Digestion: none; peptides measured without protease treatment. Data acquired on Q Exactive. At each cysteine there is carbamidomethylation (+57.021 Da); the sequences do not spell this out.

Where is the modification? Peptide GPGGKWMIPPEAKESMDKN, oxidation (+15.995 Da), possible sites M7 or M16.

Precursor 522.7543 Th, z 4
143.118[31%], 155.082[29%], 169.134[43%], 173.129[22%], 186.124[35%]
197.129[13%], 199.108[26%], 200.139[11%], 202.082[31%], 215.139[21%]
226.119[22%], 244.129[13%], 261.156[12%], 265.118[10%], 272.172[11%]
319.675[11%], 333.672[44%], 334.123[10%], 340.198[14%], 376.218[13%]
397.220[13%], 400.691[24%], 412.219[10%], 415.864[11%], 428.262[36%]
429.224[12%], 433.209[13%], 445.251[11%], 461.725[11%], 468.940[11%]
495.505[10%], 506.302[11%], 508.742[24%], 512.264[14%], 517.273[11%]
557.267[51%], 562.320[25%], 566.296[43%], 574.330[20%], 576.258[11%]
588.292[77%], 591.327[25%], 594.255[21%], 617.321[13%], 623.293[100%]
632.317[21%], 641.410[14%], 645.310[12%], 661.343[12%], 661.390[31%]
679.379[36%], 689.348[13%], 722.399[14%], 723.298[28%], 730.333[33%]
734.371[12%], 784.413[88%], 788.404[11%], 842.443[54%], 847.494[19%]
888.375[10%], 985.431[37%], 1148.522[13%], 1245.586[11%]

The peptide is GPGGKWM[+15.9949]IPPEAKESMDKN, with the modification on M7. The ions y11^2+ at 623.293, y6 at 723.298 and b7 at 730.333 fit M7 and not M16.

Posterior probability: 0.99
Matched peaks:
mz,ion
155.082,b2
244.129,y2-17
261.156,y2
340.198,int(PGGK)
397.220,b5
415.864,y11^3+
429.224,int(GGKW)
594.255,y5
623.293,y11^2+
645.310,y17^3+
723.298,y6
730.333,b7
1148.522,y10
1245.586,y11